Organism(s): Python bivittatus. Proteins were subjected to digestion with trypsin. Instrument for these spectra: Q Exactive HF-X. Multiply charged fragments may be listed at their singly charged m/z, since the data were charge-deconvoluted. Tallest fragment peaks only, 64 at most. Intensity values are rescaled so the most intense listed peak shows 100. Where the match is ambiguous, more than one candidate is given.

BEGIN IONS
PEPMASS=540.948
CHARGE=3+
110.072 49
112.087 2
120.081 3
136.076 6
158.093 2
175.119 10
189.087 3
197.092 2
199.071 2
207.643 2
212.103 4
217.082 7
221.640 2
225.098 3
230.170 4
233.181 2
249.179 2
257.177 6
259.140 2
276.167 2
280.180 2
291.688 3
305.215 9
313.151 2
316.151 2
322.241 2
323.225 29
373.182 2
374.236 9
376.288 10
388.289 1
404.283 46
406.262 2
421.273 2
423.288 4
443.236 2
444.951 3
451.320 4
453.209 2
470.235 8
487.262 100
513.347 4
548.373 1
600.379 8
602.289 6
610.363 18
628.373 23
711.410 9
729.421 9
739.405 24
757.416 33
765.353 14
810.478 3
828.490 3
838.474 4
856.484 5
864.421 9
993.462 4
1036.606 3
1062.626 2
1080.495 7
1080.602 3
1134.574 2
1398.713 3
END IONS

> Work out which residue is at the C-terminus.
That is arginine (R).

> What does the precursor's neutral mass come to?
From (m/z − 1.00728) × 3 we get 1619.822 Da.

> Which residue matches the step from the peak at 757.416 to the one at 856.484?
A residue mass of 99.068, that of valine (V), matches the observed gap of 99.068.

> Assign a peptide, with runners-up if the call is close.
{"(+304.21)-VHSEVYDPNTR": "very high"}

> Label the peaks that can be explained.
487.262	y4
110.072	H immonium
404.283	b1
757.416	b4
739.405	b4-H2O
628.373	b3
610.363	b3-H2O
765.353	y6
175.119	y1
376.288	a1
305.215	intact tag
729.421	a4
864.421	y7
470.235	y4-NH3
600.379	a3
217.082	int SE
1080.495	y9
602.289	y5
136.076	Y immonium
856.484	b5
513.347	a2
993.462	y8
212.103	int PN
838.474	b5-H2O
828.490	a5
225.098	int HS
189.087	int SE-CO
1134.574	b7
373.182	y3-NH3
158.093	y1-NH3
316.151	int SEV
199.071	int SE-H2O
453.209	int HSEV
276.167	y2
112.087	R-NH3 immonium
313.151	int PNT
259.140	y2-NH3

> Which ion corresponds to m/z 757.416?
m/z 757.416, ion b4, the first 4 residues (VHSE), charge 1+.

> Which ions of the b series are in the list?
b1, b3, b4, b5 and b7.